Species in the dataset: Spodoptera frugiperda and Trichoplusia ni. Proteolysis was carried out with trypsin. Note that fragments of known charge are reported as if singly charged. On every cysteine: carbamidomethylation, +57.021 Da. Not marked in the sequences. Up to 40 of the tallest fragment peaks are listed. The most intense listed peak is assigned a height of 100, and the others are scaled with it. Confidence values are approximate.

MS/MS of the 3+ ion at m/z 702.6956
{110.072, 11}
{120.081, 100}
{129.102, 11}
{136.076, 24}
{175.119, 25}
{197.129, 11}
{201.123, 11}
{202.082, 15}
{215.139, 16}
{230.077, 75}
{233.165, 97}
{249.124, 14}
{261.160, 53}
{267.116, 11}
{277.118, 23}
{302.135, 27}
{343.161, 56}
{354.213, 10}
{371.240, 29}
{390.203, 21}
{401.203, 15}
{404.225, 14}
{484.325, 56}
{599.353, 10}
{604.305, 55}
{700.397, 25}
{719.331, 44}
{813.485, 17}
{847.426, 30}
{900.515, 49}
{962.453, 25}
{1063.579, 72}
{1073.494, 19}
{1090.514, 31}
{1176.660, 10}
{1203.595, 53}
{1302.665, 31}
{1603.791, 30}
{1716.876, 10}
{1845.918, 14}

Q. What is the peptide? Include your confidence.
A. LFEISDVVLQDKN[Deamidated]AETGAR
Confidence: 0.99

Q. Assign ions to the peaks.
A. 120.08 is immonium F; 175.12 is y1; 201.12 is int. IS; 233.17 is a2; 249.12 is int. FE-CO; 261.16 is b2; 277.12 is int. FE; 302.14 is int. SDV; 390.20 is b3; 401.20 is int. SDVV; 404.23 is y4; 604.31 is y6; 719.33 is y7; 847.43 is y8; 962.45 is y9; 1073.49 is y10-NH3; 1090.51 is y10; 1203.60 is y11; 1302.67 is y12; 1603.79 is y15; 1716.88 is y16; 1845.92 is y17

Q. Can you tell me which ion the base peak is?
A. Peak at m/z 120.081, assigned immonium F: the immonium ion of phenylalanine.

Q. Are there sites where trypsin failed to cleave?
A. Yes: after K12 (1 in all).

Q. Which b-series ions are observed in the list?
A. b2 and b3.